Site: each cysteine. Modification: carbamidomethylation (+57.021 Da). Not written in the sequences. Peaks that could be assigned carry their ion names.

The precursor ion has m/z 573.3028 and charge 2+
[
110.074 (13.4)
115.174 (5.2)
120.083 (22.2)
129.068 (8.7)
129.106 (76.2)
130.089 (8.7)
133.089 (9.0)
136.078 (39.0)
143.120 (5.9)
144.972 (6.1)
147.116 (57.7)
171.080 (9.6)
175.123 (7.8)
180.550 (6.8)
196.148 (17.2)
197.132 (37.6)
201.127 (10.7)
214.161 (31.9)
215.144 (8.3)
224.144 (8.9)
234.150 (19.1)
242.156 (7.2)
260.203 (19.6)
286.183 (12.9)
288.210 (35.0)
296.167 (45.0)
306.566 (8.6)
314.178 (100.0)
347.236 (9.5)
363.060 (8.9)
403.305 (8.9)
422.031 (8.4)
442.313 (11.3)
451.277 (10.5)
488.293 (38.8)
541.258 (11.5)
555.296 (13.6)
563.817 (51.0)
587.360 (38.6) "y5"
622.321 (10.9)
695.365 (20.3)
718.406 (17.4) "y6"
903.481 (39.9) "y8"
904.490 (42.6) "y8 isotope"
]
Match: QLANMVNNLK at M+1
Assignment confidence: fair, 65%
Next best: Q[+0.9840]LANMVNNLK - speculative, 20%
From protein: E3 ubiquitin-protein ligase TRIM21 (TRIM21, P19474); Residues: 68-77; Neutral mass: 1144.591 Da (M+1 peak)

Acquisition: Biological source: Homo sapiens. Cleavage enzyme: trypsin. These are HCD spectra.